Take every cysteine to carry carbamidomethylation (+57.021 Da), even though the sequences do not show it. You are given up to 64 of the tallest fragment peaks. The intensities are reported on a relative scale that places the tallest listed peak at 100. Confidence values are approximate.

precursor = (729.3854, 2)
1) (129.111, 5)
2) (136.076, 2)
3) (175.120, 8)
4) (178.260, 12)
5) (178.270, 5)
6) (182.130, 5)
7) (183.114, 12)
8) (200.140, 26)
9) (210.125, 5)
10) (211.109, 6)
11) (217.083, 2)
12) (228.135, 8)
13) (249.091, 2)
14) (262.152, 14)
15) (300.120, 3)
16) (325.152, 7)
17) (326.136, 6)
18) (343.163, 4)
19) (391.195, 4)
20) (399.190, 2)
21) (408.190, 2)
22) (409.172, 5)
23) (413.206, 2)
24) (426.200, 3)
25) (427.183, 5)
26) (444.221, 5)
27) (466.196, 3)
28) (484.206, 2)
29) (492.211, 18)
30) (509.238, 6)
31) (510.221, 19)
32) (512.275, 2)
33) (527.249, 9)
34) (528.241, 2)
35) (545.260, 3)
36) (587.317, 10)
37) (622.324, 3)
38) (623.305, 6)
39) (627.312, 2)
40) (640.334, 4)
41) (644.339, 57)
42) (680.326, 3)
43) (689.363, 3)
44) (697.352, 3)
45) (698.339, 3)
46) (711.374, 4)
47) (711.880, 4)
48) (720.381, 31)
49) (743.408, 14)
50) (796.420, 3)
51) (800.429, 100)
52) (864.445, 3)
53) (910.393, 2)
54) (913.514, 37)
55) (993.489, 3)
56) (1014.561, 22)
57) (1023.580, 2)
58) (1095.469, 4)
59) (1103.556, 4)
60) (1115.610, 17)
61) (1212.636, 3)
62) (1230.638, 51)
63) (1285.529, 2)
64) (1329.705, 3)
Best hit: QVDTTIGVGPVESR
Conf.: very strong
Runners-up: nothing close
Modifications: none; Elemental formula: C61H104N18O23; Precursor mass error: +2.8 ppm; Intensity explained: 75%; Cleavages seen: 12 of 13; Protein: Hypothetical conserved protein (RHE_PE00124, Q2K0B6); Precursor neutral mass: 1456.756 Da; Order taken from the database: P10-V11
Peak labels: {"y1": 175.120, "a2": 200.140, "b2-H2O": 210.125, "b2-NH3": 211.109, "int DT": 217.083, "b2": 228.135, "y2": 262.152, "b3-H2O": 325.152, "b3-NH3": 326.136, "b3": 343.163, "y3": 391.195, "int PVES": 413.206, "b4-H2O": 426.200, "b4-NH3": 427.183, "b5-H2O": 527.249, "b5": 545.260, "y5": 587.317, "y6-NH3": 627.312, "b6-H2O": 640.334, "y6": 644.339, "b7-H2O": 697.352, "b7-NH3": 698.339, "prec-H2O^2+": 720.381, "y7": 743.408, "b8-H2O": 796.420, "y8": 800.429, "y9": 913.514, "y10": 1014.561, "y11": 1115.610, "y12-H2O": 1212.636, "y12": 1230.638, "y13": 1329.705}

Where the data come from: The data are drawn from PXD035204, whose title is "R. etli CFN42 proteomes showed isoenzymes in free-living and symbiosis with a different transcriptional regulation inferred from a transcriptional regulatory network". Derived from Rhizobium etli CFN 42. Conditions of this sample: strain: CFN42; material: bacteroids from root nodules; setting: symbiosis with Phaseolus vulgaris; time: 18 days post-inoculation. Digest: trypsin. Setup: LTQ, HCD.